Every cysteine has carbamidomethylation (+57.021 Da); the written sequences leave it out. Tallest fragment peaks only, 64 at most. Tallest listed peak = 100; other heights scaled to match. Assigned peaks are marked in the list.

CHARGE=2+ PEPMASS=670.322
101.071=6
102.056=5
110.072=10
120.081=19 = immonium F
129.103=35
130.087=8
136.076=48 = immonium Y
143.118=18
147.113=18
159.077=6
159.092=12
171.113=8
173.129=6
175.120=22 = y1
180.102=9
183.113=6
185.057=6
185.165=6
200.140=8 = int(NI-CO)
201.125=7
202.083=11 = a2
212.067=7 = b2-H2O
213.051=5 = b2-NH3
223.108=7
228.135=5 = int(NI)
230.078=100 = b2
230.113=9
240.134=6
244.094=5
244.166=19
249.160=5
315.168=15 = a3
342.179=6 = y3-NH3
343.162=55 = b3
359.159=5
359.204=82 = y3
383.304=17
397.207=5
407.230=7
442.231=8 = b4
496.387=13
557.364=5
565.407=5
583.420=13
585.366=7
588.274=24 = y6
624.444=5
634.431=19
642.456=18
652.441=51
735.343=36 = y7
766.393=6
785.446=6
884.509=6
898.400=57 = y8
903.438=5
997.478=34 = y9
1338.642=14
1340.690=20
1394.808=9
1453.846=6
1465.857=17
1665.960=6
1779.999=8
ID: DNIVYFGGDPSR [99%]
Modified residues: none
Formula: C59H86N16O20
Monoisotopic mass: 1338.6204 Da
Intensity explained: 52%
Cleavages seen: 7 of 11
Organism: Sordaria macrospora

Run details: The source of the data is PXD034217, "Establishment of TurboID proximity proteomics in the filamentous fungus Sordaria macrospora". Organism of origin: Sordaria macrospora. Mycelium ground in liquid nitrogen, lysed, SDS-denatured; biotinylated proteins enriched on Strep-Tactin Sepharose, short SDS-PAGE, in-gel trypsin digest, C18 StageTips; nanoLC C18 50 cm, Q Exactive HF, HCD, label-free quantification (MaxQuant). Sample conditions: material: mycelium; medium: Sordaria Westergaard's medium with 50 nM biotin and 40 mg/L arginine; time: 4 days growth; treatment: biotin boost 10 µM, 30 min; extract: biotin affinity purification (Strep-Tactin). The digesting enzyme was trypsin. Instrument for these spectra: Q Exactive HF. Fragment peaks have been charge-reduced to 1+ wherever their charge could be determined.